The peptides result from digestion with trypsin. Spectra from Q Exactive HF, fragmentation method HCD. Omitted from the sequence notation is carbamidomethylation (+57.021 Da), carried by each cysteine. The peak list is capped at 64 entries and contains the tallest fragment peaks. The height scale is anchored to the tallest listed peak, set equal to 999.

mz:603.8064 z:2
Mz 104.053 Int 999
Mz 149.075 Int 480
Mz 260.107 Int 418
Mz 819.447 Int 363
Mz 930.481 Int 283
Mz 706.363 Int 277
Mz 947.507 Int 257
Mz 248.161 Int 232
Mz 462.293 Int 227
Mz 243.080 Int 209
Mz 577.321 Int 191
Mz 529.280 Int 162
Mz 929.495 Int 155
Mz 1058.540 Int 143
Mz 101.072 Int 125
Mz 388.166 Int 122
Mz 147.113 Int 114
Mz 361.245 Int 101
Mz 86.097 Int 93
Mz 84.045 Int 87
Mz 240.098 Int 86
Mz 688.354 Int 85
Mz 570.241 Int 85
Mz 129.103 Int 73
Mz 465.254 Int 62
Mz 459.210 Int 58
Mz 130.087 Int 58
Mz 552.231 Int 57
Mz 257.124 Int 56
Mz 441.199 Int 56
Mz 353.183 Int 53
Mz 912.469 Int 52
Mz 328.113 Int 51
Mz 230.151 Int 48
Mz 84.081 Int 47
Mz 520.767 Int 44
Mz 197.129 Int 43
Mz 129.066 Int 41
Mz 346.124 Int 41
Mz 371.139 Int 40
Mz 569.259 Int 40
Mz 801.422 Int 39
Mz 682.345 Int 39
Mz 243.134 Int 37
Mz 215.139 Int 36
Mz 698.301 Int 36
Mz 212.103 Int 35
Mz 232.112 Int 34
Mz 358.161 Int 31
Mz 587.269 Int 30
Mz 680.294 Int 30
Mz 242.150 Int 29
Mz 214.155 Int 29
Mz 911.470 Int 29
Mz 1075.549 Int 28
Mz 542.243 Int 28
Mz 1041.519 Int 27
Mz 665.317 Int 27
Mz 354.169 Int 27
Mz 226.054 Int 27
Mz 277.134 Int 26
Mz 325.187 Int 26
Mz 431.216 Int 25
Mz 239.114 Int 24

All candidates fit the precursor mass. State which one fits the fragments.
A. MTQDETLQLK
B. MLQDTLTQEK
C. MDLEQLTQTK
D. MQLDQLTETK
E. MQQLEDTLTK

Answer: E (MQQLEDTLTK). Matched b and y fragment ions: 2 for A, 2 for B, 3 for C, 5 for D and 10 for E.

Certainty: confident, 99%
Peak identities:
84.045	immonium E-H2O
84.081	immonium K-NH3
86.097	immonium L/I
101.072	immonium Q
104.053	immonium M
129.103	y1-H2O
130.087	y1-NH3
147.113	y1
197.129	int(TL-H2O)
214.155	int(QL-CO)
215.139	int(TL)
230.151	y2-H2O
232.112	a2
242.150	int(QL)
243.080	b2-NH3
243.134	int(LE)
248.161	y2
257.124	int(QQ)
260.107	b2
328.113	int(EDT-H2O)
346.124	int(EDT)
358.161	int(LED)
361.245	y3
371.139	b3-NH3
388.166	b3
431.216	int(DTLT)
459.210	int(LEDT)
462.293	y4
465.254	y8-H2O^2
529.280	y9-H2O^2
577.321	y5
688.354	y6-H2O
706.363	y6
819.447	y7
929.495	y8-H2O
930.481	y8-NH3
947.507	y8
1058.540	y9-NH3